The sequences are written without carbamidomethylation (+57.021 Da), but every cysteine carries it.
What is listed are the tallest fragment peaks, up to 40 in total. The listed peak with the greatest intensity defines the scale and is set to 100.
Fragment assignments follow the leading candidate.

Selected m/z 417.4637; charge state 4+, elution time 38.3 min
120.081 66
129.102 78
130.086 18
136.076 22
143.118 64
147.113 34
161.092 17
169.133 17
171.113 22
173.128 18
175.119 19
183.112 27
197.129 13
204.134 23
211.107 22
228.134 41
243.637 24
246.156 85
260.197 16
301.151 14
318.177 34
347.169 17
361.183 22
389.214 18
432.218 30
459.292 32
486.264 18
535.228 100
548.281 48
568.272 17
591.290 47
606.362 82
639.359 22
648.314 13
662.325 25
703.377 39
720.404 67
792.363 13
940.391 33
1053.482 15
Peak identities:
m/z 120.08: imm. F
m/z 129.10: y1-H2O
m/z 130.09: y1-NH3
m/z 136.08: imm. Y
m/z 147.11: y1
m/z 204.13: y2
m/z 243.64: y5(2+)
m/z 301.15: y6(2+)
m/z 318.18: y3
m/z 389.21: y4
m/z 486.26: y5
m/z 591.29: b9(2+)
Peptide call: KLWGDRYFDPANGK
Confidence: 90%
Formula: C77H111N21O21; Error: -0.4 ppm; Share of listed intensity explained: 30%; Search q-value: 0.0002

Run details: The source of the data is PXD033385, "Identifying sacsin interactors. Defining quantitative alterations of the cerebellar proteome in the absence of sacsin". The study's record names Homo sapiens and Mus musculus. Digestion enzyme: trypsin. MS2 fragmentation method: HCD.